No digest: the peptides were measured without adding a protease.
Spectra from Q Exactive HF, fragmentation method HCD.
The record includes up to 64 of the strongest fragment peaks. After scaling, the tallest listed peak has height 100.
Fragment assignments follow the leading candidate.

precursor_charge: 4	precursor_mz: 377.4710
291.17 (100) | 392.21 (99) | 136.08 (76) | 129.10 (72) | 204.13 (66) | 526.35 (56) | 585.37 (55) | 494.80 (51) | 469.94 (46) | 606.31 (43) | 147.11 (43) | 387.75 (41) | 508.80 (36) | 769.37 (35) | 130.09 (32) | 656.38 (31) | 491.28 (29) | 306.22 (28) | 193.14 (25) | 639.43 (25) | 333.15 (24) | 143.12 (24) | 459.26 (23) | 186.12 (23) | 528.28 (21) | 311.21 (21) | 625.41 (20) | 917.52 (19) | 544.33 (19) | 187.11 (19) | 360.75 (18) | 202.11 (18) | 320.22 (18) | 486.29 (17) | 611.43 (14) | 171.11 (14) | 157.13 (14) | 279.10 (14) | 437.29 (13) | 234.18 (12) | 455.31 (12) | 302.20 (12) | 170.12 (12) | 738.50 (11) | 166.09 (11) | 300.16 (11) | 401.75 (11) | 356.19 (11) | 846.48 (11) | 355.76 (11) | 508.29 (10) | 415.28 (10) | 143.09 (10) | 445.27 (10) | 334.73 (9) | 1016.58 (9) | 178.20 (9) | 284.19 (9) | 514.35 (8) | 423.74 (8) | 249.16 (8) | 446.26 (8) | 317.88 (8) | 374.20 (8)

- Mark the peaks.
  291.17: y3
392.21: y4
136.08: immonium Y
129.10: y1-H2O
204.13: y2
469.94: y13+++
606.31: y6
147.11: y1
508.80: b9++
769.37: y7
130.09: y1-NH3
491.28: y5
143.12: a2
186.12: y2-H2O
625.41: b6
187.11: y2-NH3
360.75: b7-H2O++
171.11: b2
279.10: int(YD)
455.31: int(IRGK)
738.50: b7
1016.58: b9
249.16: b5++
446.26: y12+++
374.20: y4-H2O

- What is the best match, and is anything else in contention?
  * VAIRGKIYDVTSGK: secure

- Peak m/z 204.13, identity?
  The identity of the m/z 204.13 peak is y2: the last 2 residues (GK), charge 1+.